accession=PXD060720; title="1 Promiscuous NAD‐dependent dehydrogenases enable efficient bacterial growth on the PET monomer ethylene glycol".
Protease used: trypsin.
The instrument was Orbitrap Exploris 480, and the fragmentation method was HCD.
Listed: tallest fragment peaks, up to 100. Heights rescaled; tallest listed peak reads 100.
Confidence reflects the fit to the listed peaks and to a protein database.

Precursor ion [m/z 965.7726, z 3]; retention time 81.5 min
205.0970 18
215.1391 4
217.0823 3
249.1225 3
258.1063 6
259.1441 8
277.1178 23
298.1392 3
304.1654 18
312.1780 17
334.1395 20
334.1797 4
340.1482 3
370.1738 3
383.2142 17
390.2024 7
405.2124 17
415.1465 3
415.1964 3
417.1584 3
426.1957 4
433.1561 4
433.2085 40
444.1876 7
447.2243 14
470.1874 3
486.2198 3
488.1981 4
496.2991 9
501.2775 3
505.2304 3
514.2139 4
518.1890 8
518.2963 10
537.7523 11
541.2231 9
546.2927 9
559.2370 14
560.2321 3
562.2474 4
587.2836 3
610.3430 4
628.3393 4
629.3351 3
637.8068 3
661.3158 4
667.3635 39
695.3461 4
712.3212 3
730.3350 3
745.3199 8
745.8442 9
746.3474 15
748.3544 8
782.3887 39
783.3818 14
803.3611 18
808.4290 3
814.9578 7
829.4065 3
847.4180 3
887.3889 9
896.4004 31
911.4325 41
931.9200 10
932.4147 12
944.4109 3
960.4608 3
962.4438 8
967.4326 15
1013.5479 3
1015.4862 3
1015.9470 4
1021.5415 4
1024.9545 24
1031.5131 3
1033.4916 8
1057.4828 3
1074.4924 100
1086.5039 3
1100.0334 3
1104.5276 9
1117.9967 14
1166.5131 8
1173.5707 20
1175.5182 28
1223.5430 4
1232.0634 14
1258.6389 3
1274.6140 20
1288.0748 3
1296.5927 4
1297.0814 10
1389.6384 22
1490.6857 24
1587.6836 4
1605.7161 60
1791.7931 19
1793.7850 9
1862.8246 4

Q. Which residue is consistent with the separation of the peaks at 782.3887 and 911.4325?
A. The two peaks differ by 129.0438; this matches glutamate (E), residue mass 129.0426.

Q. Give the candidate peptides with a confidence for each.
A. VGFEIDSVDAAWN[+0.9840]TDTVYEDGNLAHR
Estimated confidence: 99%

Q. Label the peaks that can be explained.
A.
y2 +HR	312.18
y3 +A	383.21
y4 +L	496.30
y5 +N	610.34
y6 +G	667.36
y6²⁺	334.18
y7 +D	782.39
y8 +E	911.43
y9 +Y	1074.49
y9²⁺	537.75
y10 +V	1173.57
y10²⁺	587.28
y11 +T	1274.61
y11²⁺	637.81
y12 +D	1389.64
y13 +T	1490.69
y13²⁺	745.84
y14 +N[+0.9840]	1605.72
y14²⁺	803.36
y15 +W	1791.79
y15²⁺	896.40
y16 +A	1862.82
y16²⁺	931.92
y17²⁺ +A	967.43
y18²⁺ +D	1024.95
y20²⁺ +SV	1118.00
y21²⁺ +D	1175.52
y22²⁺ +I	1232.06
y23²⁺ +E	1296.59
b3 +VGF	304.17
b4 +E	433.21
b5 +I	546.29
b6 +D	661.32
b7 +S	748.35
b8 +V	847.42
b9 +D	962.44
b10 +A	1033.49
b11 +A	1104.53
y9-NH3	1057.48
y14-H2O	1587.68
y15-H2O²⁺	887.39
y18-H2O²⁺	1015.95
y21-H2O²⁺	1166.51
y22-NH3²⁺	1223.54
y23-NH3²⁺	1288.07
b4-H2O	415.20
b7-H2O	730.34
b8-H2O	829.41
b10-H2O	1015.49
b11-H2O	1086.50
a4	405.21
a5	518.30
internal GF	205.10
internal N[+0.9840]T	217.08
internal FE-CO	249.12
internal DAA	258.11
internal FE	277.12
internal GFE	334.14
internal FEI	390.20
internal DSVD	417.16
internal N[+0.9840]TDT	433.16
internal DAAW	444.19
internal GFEI	447.22
internal FEID	505.23
internal WN[+0.9840]TD	518.19
y13²⁺ 13C	746.35
y16²⁺ 13C	932.41

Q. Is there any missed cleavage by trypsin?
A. None were missed.